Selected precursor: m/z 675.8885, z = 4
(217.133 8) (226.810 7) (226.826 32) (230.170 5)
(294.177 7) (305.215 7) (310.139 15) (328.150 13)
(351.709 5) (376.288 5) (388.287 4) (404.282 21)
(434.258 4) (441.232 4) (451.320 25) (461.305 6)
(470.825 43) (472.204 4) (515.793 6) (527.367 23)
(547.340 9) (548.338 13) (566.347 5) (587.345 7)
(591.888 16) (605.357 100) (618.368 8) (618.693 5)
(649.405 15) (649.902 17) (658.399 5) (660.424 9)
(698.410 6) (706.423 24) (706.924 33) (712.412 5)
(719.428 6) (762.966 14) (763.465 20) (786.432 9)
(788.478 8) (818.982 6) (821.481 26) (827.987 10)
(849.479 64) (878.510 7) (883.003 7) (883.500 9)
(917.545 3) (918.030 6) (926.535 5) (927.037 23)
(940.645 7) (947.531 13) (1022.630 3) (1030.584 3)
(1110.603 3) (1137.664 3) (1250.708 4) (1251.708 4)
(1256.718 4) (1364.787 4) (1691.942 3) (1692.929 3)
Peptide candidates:
1. [TMTpro]-VGSGPFPTELNDEIGK[TMTpro]K[TMTpro] 99%
Elemental formula: C103[13C]21H201N23[15N]6O36; Calculated monoisotopic mass: 2699.5316 Da; Share of listed intensity explained: 67%; Backbone bonds with an ion: 12 of 16; Protein: Adenylosuccinate synthetase (purA, Q6MN06); Location: 275-291
Assignments: whole tag (305.215) | int. PTE-18 (310.139) | int. PTE (328.150) | a1 (376.288) | b1 (404.282) | int. PTEL (441.232) | y1 (451.320) | b2 (461.305) | y3^2 (470.825) | int. ELND (472.204) | y4^2 (527.367) | b3 (548.338) | b4-18 (587.345) | y5^2 (591.888) | b4 (605.357) | y6^2 (649.405) | y6^2 isotope (649.902) | y7^2 (706.423) | y7^2 isotope (706.924) | y8^2 (762.966) | y8^2 isotope (763.465) | a6 (821.481) | b6 (849.479) | y11-17^2 (918.030) | y11^2 (926.535) | y3 (940.645)

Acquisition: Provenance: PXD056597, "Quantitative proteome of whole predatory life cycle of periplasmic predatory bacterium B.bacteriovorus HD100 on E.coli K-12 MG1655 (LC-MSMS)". Sample origin: Bdellovibrio bacteriovorus HD100. Sample details: strain: HD100 and K-12 MG1655; material: cell pellet; genotype: wild type; medium: Ca/HEPES buffer. Proteolysis: trypsin. Note that the instrument was Orbitrap Fusion Lumos.